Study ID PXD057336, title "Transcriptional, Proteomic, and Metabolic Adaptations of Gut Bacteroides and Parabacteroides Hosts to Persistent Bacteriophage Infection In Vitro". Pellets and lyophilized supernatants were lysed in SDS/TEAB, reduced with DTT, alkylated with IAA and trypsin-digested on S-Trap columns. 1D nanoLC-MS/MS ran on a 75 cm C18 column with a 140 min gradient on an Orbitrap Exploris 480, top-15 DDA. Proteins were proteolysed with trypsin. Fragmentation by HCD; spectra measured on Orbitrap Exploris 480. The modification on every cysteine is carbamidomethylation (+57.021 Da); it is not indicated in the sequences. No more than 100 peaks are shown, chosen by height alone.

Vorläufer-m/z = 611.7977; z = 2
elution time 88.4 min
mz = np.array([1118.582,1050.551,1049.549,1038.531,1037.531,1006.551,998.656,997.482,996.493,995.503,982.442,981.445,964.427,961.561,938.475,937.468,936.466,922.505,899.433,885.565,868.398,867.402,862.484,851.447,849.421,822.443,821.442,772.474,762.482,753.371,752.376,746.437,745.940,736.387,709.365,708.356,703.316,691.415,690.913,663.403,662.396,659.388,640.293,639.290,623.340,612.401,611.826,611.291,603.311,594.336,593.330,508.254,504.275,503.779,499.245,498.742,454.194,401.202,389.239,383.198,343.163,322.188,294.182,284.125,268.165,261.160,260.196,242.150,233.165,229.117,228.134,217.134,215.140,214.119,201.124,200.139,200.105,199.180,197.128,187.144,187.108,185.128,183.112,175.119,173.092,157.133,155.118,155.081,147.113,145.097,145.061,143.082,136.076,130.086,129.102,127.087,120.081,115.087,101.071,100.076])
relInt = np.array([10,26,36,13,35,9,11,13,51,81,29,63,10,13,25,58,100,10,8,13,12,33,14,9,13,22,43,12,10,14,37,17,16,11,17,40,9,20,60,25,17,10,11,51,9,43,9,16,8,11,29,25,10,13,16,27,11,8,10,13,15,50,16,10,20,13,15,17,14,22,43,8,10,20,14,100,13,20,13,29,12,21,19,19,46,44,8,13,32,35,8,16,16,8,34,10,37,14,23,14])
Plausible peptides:
* GAINDLMADFR [0.99]
Chemical formula: C52H83N15O17S; Matched intensity: 19%; Bonds covered: 7 of 10; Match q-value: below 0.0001; Neutral mass: 1221.581 Da; Order not shown by the fragments: G1-I3, A8-D9
Assigned peaks: 101.071 -> a2, 120.081 -> Imm-F, 175.119 -> y1, 242.150 -> b3, 322.188 -> y2, 454.194 -> b5-NH3, 508.254 -> y4, 639.290 -> y5, 640.293 -> y5 M+1, 752.376 -> y6, 867.402 -> y7, 868.398 -> y7 M+1, 964.427 -> y8-NH3, 981.445 -> y8, 982.442 -> y8 M+1
Probable co-eluting peptide: ATIDLDGFELK, 2+, precursor 611.32. Ions: 147.113 -> y1, 173.092 -> b2, 260.196 -> y2, 389.239 -> y3, 401.202 -> b4, 593.330 -> y5, 708.356 -> y6, 821.442 -> y7, 936.466 -> y8, 1049.549 -> y9